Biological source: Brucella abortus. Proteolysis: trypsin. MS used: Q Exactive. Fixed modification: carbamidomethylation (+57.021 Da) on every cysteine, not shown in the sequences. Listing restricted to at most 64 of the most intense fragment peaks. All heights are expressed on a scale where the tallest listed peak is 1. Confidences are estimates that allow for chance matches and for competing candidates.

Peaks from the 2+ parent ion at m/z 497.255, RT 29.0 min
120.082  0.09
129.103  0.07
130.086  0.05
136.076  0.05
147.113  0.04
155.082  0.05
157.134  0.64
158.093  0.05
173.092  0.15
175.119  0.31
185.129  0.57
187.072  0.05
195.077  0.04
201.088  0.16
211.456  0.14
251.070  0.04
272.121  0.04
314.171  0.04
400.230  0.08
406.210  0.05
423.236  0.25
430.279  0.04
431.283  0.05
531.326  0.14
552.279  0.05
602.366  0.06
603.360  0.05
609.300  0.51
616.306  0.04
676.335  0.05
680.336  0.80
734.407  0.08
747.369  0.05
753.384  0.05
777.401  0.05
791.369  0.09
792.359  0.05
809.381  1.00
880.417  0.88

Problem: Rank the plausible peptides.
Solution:
* IAEAGEFTR (confidence 99%)

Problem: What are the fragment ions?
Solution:
imm. F 120.082
a2 157.134
y1-NH3 158.093
internal AE-CO 173.092
y1 175.119
b2 185.129
internal GE 187.072
internal AE 201.088
b3 314.171
y3-NH3 406.210
y3 423.236
y4 552.279
y5 609.300
y6 680.336
y7-H2O 791.369
y7-NH3 792.359
y7 809.381
y8 880.417

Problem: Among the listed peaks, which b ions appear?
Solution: b2 and b3.

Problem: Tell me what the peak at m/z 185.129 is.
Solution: m/z 185.129, ion b2, the first 2 residues (IA), charge 1+.

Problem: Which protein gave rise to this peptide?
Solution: tRNA modification GTPase MnmE (mnmE, Q57AJ6), residues 109 to 117.

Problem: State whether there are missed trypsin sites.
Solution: Missed cleavages: none.